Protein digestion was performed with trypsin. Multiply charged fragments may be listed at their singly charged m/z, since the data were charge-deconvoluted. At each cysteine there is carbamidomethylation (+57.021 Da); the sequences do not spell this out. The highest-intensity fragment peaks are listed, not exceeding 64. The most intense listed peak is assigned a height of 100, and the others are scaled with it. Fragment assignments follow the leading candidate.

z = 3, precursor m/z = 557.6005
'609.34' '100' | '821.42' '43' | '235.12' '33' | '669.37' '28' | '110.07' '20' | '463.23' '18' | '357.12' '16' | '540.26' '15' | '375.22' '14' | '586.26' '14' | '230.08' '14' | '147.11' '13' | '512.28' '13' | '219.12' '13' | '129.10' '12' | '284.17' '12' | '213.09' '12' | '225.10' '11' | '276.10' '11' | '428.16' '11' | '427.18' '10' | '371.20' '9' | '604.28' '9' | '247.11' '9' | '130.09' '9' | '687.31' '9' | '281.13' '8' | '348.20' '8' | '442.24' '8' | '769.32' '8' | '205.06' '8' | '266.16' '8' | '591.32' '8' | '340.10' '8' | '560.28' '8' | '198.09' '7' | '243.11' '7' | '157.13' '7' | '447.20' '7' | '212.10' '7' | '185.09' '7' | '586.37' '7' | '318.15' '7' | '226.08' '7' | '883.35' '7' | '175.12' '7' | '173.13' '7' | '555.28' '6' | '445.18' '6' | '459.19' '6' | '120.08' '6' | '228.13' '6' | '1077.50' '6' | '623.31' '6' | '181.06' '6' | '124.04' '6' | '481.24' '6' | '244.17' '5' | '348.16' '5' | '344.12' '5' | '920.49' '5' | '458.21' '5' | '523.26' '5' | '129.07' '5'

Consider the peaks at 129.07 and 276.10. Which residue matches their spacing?
Measured gap 147.03 versus residue mass 147.04: a match to methionine (M) with oxidation.

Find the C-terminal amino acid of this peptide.
Lysine [K].

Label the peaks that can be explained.
147.11 -> y1 +K | 375.22 -> y3 +LD | 512.28 -> y4 +H | 609.34 -> y5 +P | 821.42 -> y7 +PD | 920.49 -> y8 +V | 129.07 -> b2 +AG | 276.10 -> b3 +M(ox) | 604.28 -> b6 +QTV | 129.10 -> y1-H2O | 130.09 -> y1-NH3 | 591.32 -> y5-H2O | 212.10 -> b3-CH4SO | 586.26 -> b6-H2O | 687.31 -> b7-CH4SO | 348.16 -> internal TVM(ox) | 348.20 -> internal PHL | 447.20 -> internal PDPH | 459.19 -> internal M(ox)VPD | 463.23 -> internal DPHL | 560.28 -> internal PDPHL | 110.07 -> imm. H

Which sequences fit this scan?
AGM(ox)QTVM(ox)VPDPHLDK
How sure: 0.99

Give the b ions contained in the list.
b2, b3 and b6.

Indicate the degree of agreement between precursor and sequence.
The mass error is -0.4 ppm, as the calculated m/z is 557.6007.

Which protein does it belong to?
Probable pseudouridine-5'-phosphatase (LOC118262816, A0A2H1VEM3, Spodoptera frugiperda), residues 206 to 220 (shared; other genes: 1).